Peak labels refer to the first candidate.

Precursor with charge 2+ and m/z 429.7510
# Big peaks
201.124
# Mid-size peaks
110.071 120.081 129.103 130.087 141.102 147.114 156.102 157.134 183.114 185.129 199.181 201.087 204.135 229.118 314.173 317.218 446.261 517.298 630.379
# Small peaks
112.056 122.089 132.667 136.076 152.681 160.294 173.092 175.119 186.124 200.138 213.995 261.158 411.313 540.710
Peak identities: 147.114 (y1+), 204.135 (y2+), 317.218 (y3+), 446.261 (y4+), 517.298 (y5+), 630.379 (y6+), 229.118 (b2+), 129.103 (y1-H2O+), 130.087 (y1-NH3+), 186.124 (y2-H2O+), 201.124 (a2+), 157.134 (internal-LA-CO), 173.092 (internal-AE-CO), 185.129 (internal-LA), 201.087 (internal-AE), 314.173 (internal-LAE)
Suggested sequence: DILAELGK [99%]
Modifications: none
Chemical formula: C38H67N9O13
Monoisotopic mass: 857.4858 Da
Mass error: +1.9 ppm
Observed mass: 857.487 Da
Order not fixed by the main ion series: D1-I2

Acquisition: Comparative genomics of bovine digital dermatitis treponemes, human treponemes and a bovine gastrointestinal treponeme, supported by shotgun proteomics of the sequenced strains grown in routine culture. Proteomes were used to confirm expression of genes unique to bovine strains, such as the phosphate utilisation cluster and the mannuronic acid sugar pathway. Sample conditions: organism: Treponema pedis; material: cell pellet. Digestion: trypsin. Instrument = Q Exactive.